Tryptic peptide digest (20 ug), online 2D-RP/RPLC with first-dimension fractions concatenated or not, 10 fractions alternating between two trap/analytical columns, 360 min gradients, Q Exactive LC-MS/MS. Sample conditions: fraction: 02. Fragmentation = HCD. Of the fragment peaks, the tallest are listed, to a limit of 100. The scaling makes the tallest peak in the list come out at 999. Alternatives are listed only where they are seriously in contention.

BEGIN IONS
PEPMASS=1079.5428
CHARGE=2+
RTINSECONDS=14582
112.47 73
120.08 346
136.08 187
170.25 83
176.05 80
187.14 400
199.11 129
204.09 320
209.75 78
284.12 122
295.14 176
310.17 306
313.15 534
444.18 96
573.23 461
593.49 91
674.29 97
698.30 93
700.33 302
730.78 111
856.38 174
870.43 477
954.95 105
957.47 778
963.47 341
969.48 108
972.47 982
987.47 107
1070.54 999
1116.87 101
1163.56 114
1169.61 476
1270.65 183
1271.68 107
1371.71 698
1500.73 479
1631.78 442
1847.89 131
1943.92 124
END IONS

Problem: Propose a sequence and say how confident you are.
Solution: TLPTNMETTVLSGINFEYK [near certain]

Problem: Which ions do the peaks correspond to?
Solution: [(120.08, "imm. F"), (136.08, "imm. Y"), (187.14, "a2"), (199.11, "internal PT"), (295.14, "internal PTN-H2O"), (310.17, "y2"), (313.15, "internal PTN"), (444.18, "internal PTNM"), (573.23, "internal PTNME"), (700.33, "y5"), (870.43, "y7"), (957.47, "y8"), (963.47, "y17-H2O^2+"), (972.47, "y17^2+"), (1070.54, "y9"), (1169.61, "y10"), (1270.65, "y11"), (1371.71, "y12"), (1500.73, "y13"), (1631.78, "y14"), (1943.92, "y17")]

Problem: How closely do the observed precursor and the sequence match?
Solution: The theoretical m/z is 1079.5405, which gives an error of +2.2 ppm.